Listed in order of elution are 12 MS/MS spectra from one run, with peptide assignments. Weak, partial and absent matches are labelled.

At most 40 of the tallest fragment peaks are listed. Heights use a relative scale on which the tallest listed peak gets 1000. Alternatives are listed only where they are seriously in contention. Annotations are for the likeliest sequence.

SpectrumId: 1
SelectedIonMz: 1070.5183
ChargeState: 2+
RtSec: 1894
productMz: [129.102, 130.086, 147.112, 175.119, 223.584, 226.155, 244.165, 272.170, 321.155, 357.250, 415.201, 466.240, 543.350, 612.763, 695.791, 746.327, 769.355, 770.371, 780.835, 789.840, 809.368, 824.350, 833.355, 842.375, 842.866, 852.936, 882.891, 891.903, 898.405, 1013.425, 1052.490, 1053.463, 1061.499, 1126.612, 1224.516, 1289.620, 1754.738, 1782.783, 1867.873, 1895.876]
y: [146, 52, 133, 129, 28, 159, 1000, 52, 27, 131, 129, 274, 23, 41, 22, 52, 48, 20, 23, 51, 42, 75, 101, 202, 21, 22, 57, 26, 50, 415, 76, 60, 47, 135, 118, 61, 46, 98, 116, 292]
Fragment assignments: 147.112 is y(1) +K | 244.165 is y(2) +P | 357.250 is y(3) +I | 543.350 is y(5) +SV | 1126.612 is y(12) | 415.201 is b(4) | 769.355 is b(7) +PQE | 898.405 is b(8) +E | 1013.425 is b(9) +D | 1224.516 is b(12) +GPG | 612.763 is b(12)^2+ | 842.375 is b(17)^2+ | 1782.783 is b(18) +V | 891.903 is b(18)^2+ | 1895.876 is b(19) +I | 129.102 is y(1)-H2O | 130.086 is y(1)-NH3 | 226.155 is y(2)-H2O | 695.791 is b(14)-H2O^2+ | 746.327 is b(15)-H2O^2+ | 789.840 is b(16)-H2O^2+ | 833.355 is b(17)-H2O^2+ | 882.891 is b(18)-H2O^2+ | 1867.873 is a(19) | 1061.499 is precursor-NH3^2+
First choice: NSGRPQEEDGPGPSTSSVIPK via the M+1 peak [firm, 99%]

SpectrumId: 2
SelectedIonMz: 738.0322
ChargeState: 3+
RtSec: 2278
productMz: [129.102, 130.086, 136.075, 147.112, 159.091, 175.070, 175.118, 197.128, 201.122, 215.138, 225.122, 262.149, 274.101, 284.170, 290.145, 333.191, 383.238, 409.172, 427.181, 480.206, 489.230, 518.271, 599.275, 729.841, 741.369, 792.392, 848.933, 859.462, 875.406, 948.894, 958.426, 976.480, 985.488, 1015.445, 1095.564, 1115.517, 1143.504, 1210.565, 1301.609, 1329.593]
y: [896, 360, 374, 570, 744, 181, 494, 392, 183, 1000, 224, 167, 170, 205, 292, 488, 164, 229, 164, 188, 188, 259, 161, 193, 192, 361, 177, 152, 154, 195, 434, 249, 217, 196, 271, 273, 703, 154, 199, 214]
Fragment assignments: 147.112 is y(1) +K | 284.170 is y(2) +H | 383.238 is y(3) +V | 741.369 is y(6) +WGD | 1095.564 is y(9) +PEK | 1210.565 is y(10) +D | 792.392 is y(14)^2+ | 848.933 is y(15)^2+ +I | 985.488 is y(18)^2+ +N(deam)SA | 129.102 is y(1)-H2O | 130.086 is y(1)-NH3 | 976.480 is y(18)-H2O^2+ | 225.122 is b(2)-H2O | 427.181 is b(4)-H2O | 599.275 is b(12)-NH3^2+ | 215.138 is a(2) | 274.101 is int N(deam)SA | 159.091 is immonium W
First choice: ELN(deam)SAIGTSKDPEKWGDVHK [good, 90%]

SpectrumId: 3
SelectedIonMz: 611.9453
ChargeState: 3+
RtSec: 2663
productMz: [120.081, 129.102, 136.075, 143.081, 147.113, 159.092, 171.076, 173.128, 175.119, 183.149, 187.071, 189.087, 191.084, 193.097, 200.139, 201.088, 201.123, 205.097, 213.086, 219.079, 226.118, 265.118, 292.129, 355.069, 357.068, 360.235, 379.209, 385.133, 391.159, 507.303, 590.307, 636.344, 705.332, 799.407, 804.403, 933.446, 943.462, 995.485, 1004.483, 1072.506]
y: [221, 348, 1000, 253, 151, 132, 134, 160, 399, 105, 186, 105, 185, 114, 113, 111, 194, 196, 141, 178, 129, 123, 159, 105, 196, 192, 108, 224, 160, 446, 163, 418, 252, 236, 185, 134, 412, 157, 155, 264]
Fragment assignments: 175.119 is y(1) +R | 360.235 is y(3) +GK | 507.303 is y(4) +F | 636.344 is y(5) +E | 799.407 is y(6) +Y | 943.462 is y(8) +GS | 1072.506 is y(9) +E | 183.149 is a(2) | 187.071 is int EG | 205.097 is int FG | 213.086 is int PN(deam) | 265.118 is int TY | 385.133 is int PN(deam)GD | 120.081 is immonium F | 136.075 is immonium Y
First choice: LPN(deam)GDTYEGSYEFGKR [fair, 80%]

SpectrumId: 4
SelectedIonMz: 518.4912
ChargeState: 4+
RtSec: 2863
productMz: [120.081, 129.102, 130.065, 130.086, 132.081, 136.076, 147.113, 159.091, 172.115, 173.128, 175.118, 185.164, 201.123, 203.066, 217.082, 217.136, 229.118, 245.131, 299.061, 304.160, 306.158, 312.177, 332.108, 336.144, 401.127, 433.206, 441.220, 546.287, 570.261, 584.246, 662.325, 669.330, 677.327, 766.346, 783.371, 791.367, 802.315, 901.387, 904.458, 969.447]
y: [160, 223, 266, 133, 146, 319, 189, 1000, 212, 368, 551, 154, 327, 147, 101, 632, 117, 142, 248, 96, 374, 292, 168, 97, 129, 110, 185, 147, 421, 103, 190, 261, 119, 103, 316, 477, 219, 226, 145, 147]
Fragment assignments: 175.118 is y(1) +R | 312.177 is y(2) +H | 441.220 is y(3) +E | 570.261 is y(4) +E | 669.330 is y(5) +V | 783.371 is y(6) +N | 969.447 is y(7) +W | 201.123 is b(2) +LS | 766.346 is b(7)-H2O | 173.128 is a(2) | 217.082 is int ES | 229.118 is int VE | 584.246 is int PGYHE | 136.076 is immonium Y | 159.091 is immonium W
First choice: LSPGYHESMVWNVEEHR via the M+1 peak [firm, 99%]

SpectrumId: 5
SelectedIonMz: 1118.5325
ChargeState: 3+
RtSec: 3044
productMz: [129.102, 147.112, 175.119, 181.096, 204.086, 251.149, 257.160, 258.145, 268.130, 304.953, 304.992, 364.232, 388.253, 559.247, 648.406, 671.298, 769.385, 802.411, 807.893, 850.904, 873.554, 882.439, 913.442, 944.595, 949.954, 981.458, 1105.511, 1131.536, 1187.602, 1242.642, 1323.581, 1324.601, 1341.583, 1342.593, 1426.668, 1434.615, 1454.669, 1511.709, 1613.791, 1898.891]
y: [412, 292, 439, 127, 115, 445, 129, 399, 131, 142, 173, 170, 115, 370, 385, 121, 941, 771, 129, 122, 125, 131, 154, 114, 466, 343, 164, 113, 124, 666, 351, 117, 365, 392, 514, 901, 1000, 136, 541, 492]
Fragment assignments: 147.112 is y(1) +K | 388.253 is y(3) +IQ | 802.411 is y(7) | 1187.602 is y(10) +EKQ | 1613.791 is y(14) | 850.904 is y(15)^2+ +S | 1898.891 is y(17) +PT | 949.954 is y(17)^2+ | 559.247 is b(5) | 769.385 is b(7) +PL | 981.458 is b(9) +PD | 1341.583 is b(13) | 671.298 is b(13)^2+ | 1454.669 is b(14) +I | 1324.601 is b(25)^2+ | 129.102 is y(1)-H2O | 257.160 is y(2)-H2O | 258.145 is y(2)-NH3 | 913.442 is y(8)-NH3 | 1323.581 is b(13)-H2O | 1426.668 is a(14) | 1342.593 is b(13) 13C
First choice: DRGETPLPDSEGSIPTSPEAEEKQPMGEIQK via the M+1 peak [good, 90%]

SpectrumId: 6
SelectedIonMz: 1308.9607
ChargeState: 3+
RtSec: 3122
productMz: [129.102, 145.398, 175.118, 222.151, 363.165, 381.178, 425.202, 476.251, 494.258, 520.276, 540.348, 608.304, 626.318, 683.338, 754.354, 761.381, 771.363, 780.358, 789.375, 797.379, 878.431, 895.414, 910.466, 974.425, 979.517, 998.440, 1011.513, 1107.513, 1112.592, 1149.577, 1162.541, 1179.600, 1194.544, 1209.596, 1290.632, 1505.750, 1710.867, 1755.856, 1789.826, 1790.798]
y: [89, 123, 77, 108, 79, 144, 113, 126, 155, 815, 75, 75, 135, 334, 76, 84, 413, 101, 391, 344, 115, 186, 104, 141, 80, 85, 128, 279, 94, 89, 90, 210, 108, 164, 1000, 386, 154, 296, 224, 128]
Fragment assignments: 175.118 is y(1) +R | 1789.826 is y(17) | 895.414 is y(17)^2+ | 1107.513 is y(21)^2+ | 540.348 is b(5) | 1710.867 is b(18)
First choice: KLNLAPAASTTSEASGPNPPTEPPSDLTNTENTASEASR via the M+1 peak [tentative, 60%]

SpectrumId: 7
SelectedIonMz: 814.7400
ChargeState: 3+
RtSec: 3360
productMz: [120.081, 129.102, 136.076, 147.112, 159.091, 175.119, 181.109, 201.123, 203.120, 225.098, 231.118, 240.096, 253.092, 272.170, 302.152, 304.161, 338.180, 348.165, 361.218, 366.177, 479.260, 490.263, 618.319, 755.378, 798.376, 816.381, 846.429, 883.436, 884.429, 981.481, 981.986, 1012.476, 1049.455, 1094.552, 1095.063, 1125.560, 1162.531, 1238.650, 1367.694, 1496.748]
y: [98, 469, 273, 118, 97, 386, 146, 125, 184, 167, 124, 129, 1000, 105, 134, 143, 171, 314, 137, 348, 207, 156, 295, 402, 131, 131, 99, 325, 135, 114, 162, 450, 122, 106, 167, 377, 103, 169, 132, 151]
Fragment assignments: 175.119 is y(1) +R | 361.218 is y(3) +SV | 490.263 is y(4) +E | 618.319 is y(5) +Q | 755.378 is y(6) +H | 883.436 is y(7) +Q | 1012.476 is y(8) +E | 1125.560 is y(9) +L | 1238.650 is y(10) +L | 1367.694 is y(11) +E | 1496.748 is y(12) +E | 981.481 is y(16)^2+ | 1094.552 is y(18)^2+ +LL | 253.092 is b(2) +HD | 366.177 is b(3) +L | 479.260 is b(4) +L | 816.381 is b(7) +SSY | 348.165 is b(3)-H2O | 798.376 is b(7)-H2O | 225.098 is a(2) | 338.180 is a(3) | 201.123 is int LS | 136.076 is immonium Y | 981.986 is y(16)^2+ 13C | 1095.063 is y(18)^2+ 13C
First choice: HDLLSSYKEELLEQHQESVR via the M+2 peak [firm, 99%]

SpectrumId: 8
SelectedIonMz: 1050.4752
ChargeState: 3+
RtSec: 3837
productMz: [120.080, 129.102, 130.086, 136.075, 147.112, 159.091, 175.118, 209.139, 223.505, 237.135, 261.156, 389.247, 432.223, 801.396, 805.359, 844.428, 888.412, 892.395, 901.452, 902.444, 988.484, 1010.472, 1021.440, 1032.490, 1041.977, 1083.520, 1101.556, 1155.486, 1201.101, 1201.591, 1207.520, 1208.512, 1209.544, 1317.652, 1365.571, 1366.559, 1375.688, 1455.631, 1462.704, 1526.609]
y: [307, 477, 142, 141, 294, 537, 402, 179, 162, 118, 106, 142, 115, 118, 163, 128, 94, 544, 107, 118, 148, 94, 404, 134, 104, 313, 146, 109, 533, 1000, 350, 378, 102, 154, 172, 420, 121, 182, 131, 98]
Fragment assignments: 147.112 is y(1) +K | 261.156 is y(2) +N | 389.247 is y(3) +K | 805.359 is y(7) | 892.395 is y(8) +S | 1021.440 is y(9) +E | 1207.520 is y(10) +W | 1455.631 is y(12) +TF | 432.223 is b(4) | 844.428 is b(8) | 901.452 is b(9) +G | 988.484 is b(10) +S | 1101.556 is b(11) +L | 1317.652 is b(13) +TD | 129.102 is y(1)-H2O | 130.086 is y(1)-NH3 | 888.412 is b(18)-NH3^2+ | 120.080 is immonium F | 159.091 is immonium W
First choice: TSSRPAMIGSLTDGSTETFWESGDEDKNK via the M+3 peak [firm, 99%]

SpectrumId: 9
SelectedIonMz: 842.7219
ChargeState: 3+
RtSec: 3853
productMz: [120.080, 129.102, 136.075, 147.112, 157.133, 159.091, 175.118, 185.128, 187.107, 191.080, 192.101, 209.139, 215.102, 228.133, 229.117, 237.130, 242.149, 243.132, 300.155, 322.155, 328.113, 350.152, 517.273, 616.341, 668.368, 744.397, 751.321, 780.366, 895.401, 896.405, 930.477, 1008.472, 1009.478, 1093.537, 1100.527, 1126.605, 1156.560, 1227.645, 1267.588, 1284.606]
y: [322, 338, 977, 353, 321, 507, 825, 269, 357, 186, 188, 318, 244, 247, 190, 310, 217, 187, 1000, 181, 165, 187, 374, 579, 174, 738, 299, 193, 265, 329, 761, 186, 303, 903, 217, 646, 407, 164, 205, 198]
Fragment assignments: 175.118 is y(1) +R | 517.273 is y(4) +NLD | 616.341 is y(5) +V | 744.397 is y(6) +Q | 930.477 is y(7) +W | 1093.537 is y(8) +Y | 751.321 is b(6) | 228.133 is int QV | 229.117 is int LD | 322.155 is int YW-CO | 328.113 is int PDD | 350.152 is int YW | 136.075 is immonium Y | 159.091 is immonium W
First choice: YTDNKEPSPDDGIYWQVNLDR via the M+1 peak [good, 90%]

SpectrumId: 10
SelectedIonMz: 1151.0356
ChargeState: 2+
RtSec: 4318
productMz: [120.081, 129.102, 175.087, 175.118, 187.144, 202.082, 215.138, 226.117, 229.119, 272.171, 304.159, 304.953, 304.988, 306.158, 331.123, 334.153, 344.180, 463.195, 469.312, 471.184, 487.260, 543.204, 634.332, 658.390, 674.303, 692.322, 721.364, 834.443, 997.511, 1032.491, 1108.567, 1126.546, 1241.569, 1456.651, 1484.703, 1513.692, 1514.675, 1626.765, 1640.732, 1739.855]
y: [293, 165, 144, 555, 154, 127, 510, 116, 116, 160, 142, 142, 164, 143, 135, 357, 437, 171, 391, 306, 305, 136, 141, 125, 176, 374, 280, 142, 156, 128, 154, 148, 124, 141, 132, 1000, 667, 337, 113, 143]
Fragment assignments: 175.118 is y(1) +R | 272.171 is y(2) +P | 487.260 is y(4) +SQ | 634.332 is y(5) +F | 721.364 is y(6) +S | 834.443 is y(7) +L | 997.511 is y(8) +Y | 1126.546 is y(9) +E | 1241.569 is y(10) +D | 1456.651 is y(12) +SQ | 1513.692 is y(13) +G | 1626.765 is y(14) +L | 1739.855 is y(15) +L | 202.082 is b(2) +SN | 331.123 is b(3) +E | 674.303 is b(6) +TEL | 543.204 is b(5)-H2O | 226.117 is int QP | 344.180 is int TEL | 120.081 is immonium F
First choice: SNETELLGSQDEYLSFSQPR via the M+1 peak [firm, 99%]

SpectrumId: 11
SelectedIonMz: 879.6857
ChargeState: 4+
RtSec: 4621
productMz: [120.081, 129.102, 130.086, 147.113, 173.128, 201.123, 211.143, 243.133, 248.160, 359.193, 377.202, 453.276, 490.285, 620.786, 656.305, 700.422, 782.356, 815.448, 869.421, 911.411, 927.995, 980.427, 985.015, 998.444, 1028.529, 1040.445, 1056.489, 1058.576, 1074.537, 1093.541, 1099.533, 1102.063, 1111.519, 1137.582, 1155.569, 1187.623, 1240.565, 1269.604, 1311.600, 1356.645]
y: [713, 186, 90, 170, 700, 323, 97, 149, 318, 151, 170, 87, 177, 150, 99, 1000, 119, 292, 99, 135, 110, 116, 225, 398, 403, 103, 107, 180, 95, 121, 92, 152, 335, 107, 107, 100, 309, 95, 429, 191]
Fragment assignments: 147.113 is y(1) +K | 248.160 is y(2) +T | 377.202 is y(3) +E | 490.285 is y(4) +L | 700.422 is y(6) +PL | 815.448 is y(7) +D | 1058.576 is y(10) +GSV | 927.995 is y(17)^2+ | 985.015 is y(18)^2+ +N | 1028.529 is y(19)^2+ +S | 1102.063 is y(20)^2+ +F | 1137.582 is y(21)^2+ +A | 201.123 is b(2) +SL | 998.444 is b(9) | 1111.519 is b(10) +I | 1240.565 is b(11) +E | 620.786 is b(11)^2+ | 1311.600 is b(12) +A | 656.305 is b(12)^2+ | 129.102 is y(1)-H2O | 130.086 is y(1)-NH3 | 359.193 is y(3)-H2O | 1093.541 is y(20)-NH3^2+ | 980.427 is b(9)-H2O | 173.128 is a(2) | 211.143 is int PL | 243.133 is int LE | 120.081 is immonium F
First choice: SLESLDHSEIEAFSNVERPSVEGSVDPLLETK via the M+2 peak [firm, 99%]

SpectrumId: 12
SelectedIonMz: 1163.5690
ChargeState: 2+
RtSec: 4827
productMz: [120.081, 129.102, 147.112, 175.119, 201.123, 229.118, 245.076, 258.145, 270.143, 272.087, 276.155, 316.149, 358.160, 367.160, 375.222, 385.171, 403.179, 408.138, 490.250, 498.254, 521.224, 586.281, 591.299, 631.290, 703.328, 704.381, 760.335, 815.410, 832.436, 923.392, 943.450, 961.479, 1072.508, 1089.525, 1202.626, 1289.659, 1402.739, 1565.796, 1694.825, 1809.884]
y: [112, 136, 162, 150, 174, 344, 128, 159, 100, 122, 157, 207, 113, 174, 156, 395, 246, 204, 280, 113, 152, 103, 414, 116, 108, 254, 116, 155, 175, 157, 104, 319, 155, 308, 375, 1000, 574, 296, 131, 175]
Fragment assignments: 147.112 is y(1) +K | 276.155 is y(2) +E | 375.222 is y(3) +V | 490.250 is y(4) +D | 591.299 is y(5) +T | 704.381 is y(6) +L | 832.436 is y(7) +Q | 961.479 is y(8) +E | 1089.525 is y(9) +Q | 1202.626 is y(10) +L | 1289.659 is y(11) +S | 1402.739 is y(12) +L | 1565.796 is y(13) +Y | 1694.825 is y(14) +E | 1809.884 is y(15) +D | 229.118 is b(2) +LD | 316.149 is b(3) +S | 403.179 is b(4) +S | 631.290 is b(6) +LD | 760.335 is b(7) +E | 923.392 is b(8) +Y | 129.102 is y(1)-H2O | 258.145 is y(2)-H2O | 815.410 is y(7)-NH3 | 1072.508 is y(9)-NH3 | 385.171 is b(4)-H2O | 498.254 is b(5)-H2O | 201.123 is a(2) | 245.076 is int DE | 358.160 is int LDE | 408.138 is int DEY | 521.224 is int LDEY
First choice: LDSSLDEYLSLQEQLTDVEK via the M+1 peak [firm, 99%]

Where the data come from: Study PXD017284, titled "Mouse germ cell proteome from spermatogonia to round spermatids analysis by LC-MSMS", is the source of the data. Sample origin: Mus musculus. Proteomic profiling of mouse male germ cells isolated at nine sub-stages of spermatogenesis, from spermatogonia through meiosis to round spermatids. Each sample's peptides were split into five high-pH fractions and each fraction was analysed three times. Recorded for this sample: material: male germ cells; time: round spermatids; fraction: fraction 1. Proteolysis was carried out with trypsin. Fragmentation was carried out by HCD, with Q Exactive HF as the instrument.